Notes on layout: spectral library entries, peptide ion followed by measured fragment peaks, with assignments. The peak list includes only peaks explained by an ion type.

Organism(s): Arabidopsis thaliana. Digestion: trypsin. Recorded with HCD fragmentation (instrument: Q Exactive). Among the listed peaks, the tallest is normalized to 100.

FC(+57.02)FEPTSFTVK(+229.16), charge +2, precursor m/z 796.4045
120.081	48	immonium F
171.111	4	internal PT-28
199.107	5	internal PT
230.170	27	whole tag
249.122	4	internal FT
268.129	5	internal PTS-18
277.117	7	internal FE
280.110	21	a2
286.137	3	internal PTS
308.105	49	b2
376.275	43	y1
437.147	11	internal C(+57.02)FE
455.174	11	b3
475.344	19	y2
495.794	3	y7-18(2+)
504.801	5	y7(2+)
556.219	3	a4
576.391	33	y3
584.219	3	b4
723.462	20	y4
792.485	3	y5-18
810.494	20	y5
893.534	3	y6-18
911.535	13	y6
990.580	5	y7-18
1008.592	100	y7
1119.630	6	y8-18
1137.633	9	y8
1284.692	8	y9
Match confidence: 99%

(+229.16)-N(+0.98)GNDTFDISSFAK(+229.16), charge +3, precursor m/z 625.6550
120.081	47	immonium F
147.076	2	internal SS-28
175.069	2	internal SS
201.123	9	internal IS
207.112	5	internal SF-28
230.170	15	whole tag
235.107	2	internal SF
263.102	15	internal FD
297.694	2	y3(2+)
298.139	2	internal DIS-18
316.150	3	internal DIS
345.196	18	b1
364.149	3	internal DTF
376.275	39	y1
402.216	2	b2
447.312	60	y2
516.259	7	b3
594.380	32	y3
631.288	32	b4
681.413	33	y4
714.322	15	b5-18
768.445	41	y5
851.411	4	a6
861.394	2	b6-18
879.402	12	b6
881.529	4	y6
976.423	2	b7-18
994.430	100	b7
1107.509	3	b8
1263.566	5	b10-18
Match confidence: 99%

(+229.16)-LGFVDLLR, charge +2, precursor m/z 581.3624
120.080	3	immonium F
158.092	7	y1-17
175.119	49	y1
215.102	2	internal VD
229.116	2	internal DL
230.170	31	whole tag
271.175	11	y2-17
288.201	4	y2
315.259	11	a1
343.253	14	b1
362.168	2	internal FVD
384.257	3	y3-17
400.276	7	b2
401.286	65	y3
499.286	4	y4-17
516.313	3	y4
519.346	4	a3
547.343	17	b3
572.354	2	prec-18(2+)
615.386	2	y5
618.415	3	a4
646.414	9	b4
761.438	100	b5
802.450	3	y7-17
819.472	28	y7
846.523	5	a6
874.523	33	b6
Match confidence: 99%

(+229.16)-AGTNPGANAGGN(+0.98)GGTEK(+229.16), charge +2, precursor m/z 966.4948
230.170	39	whole tag
273.213	7	a1
301.207	13	b1
358.227	8	b2
376.276	27	y1
431.280	5	a3
459.273	17	b3
505.318	8	y2
545.325	15	a4
573.319	77	b4
606.371	4	y3
663.387	9	y4
670.374	5	b5
680.339	10	y13(2+)
702.403	4	y5-18
720.410	100	y5
727.395	11	b6
770.433	8	a7
798.430	22	b7
817.424	4	y6-18
835.436	17	y6
892.461	10	y7
912.466	16	b8
949.474	30	y8
957.492	30	prec-18(2+)
957.988	47	prec-17(2+)
983.504	14	b9
1020.510	15	y9
1040.526	7	b10
1097.556	7	b11
1134.542	17	y10
1195.557	6	b12-17
1205.583	7	y11
1212.578	51	b12
1262.620	9	y12
1341.639	5	y13-18
1342.646	5	y13-17
1359.676	32	y13
1557.759	4	y15-17
1574.756	5	y15
Match confidence: 99%